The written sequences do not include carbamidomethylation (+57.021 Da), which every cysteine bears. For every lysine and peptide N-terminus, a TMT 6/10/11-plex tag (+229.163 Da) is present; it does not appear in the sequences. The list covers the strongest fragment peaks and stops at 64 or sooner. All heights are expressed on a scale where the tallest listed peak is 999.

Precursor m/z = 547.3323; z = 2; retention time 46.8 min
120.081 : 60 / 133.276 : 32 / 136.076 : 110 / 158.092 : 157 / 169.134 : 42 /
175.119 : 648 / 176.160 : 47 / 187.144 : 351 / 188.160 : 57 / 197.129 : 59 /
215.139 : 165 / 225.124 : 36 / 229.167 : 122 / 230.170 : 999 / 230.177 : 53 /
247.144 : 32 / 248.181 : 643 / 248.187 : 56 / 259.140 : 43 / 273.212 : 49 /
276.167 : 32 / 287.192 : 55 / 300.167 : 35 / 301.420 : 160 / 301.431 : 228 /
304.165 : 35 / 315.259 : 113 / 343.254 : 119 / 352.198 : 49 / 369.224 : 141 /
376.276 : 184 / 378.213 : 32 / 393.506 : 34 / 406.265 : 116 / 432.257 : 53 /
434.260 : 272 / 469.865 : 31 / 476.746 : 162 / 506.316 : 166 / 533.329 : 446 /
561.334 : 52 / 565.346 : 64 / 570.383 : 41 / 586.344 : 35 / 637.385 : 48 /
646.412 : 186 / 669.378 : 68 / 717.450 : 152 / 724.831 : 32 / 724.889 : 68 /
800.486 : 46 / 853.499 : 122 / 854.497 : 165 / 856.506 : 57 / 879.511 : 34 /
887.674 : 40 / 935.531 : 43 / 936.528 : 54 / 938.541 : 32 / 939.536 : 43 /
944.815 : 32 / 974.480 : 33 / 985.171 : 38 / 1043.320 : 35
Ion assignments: y1 +R (175.119), y2 +T (276.167), y5 +IAT (561.334), b1 +G (287.192), b2 +F (434.260), b3 +V (533.329), b4 +I (646.412), b5 +A (717.450), y1-NH3 (158.092), y2-NH3 (259.140), b6-H2O (800.486), a2 (406.265), imm. F (120.081), cleaved tag (230.170)
What it could be:
  GFVIATTR - 0.99
Mass error: +0.6 ppm | Organism: Mus musculus | Neutral mass: 1092.650 Da | Order taken from the database: none

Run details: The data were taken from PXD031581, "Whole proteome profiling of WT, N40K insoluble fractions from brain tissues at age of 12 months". Species of origin: Mus musculus. Experimental condition: run type: fraction series; material: hippocampus; time: 12 months of age; extract: RIPA-insoluble fraction (8 M urea, 2% SDS); tmt mix: wild type and N40K transgenic; fraction: 25. Proteins were cut into peptides with trypsin. MS2 spectra: HCD, acquired on Q Exactive HF.